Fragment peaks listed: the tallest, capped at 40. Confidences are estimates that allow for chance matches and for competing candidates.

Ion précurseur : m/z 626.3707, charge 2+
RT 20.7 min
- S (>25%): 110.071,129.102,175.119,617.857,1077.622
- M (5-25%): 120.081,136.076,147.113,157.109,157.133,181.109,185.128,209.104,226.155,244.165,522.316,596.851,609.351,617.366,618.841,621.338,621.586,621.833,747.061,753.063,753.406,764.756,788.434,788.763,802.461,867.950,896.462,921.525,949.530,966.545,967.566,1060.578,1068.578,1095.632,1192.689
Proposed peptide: RQFLVSAFKR [99%]
Modifications: none | Mass error: +1.7 ppm | Share of listed intensity explained: 44% | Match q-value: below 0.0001 | Protein match: Uncharacterized protein (Amuc_0126, B2ULS6) | Taxon: Akkermansia muciniphila
Peaks accounted for: 175.119 y_1 | 967.566 y_8 | 1095.632 y_9 | 802.461 b_7 | 949.530 b_8 | 1077.622 b_9 | 157.109 y_1-H2O | 617.366 prec-H2O 2+ | 617.857 prec-NH3 2+ | 120.081 F immonium

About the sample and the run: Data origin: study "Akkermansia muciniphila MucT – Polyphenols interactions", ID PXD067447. The sample derives from Akkermansia muciniphila ATCC BAA-835. Proteins were proteolysed with trypsin. How were the spectra acquired? On Orbitrap Exploris 480, using HCD.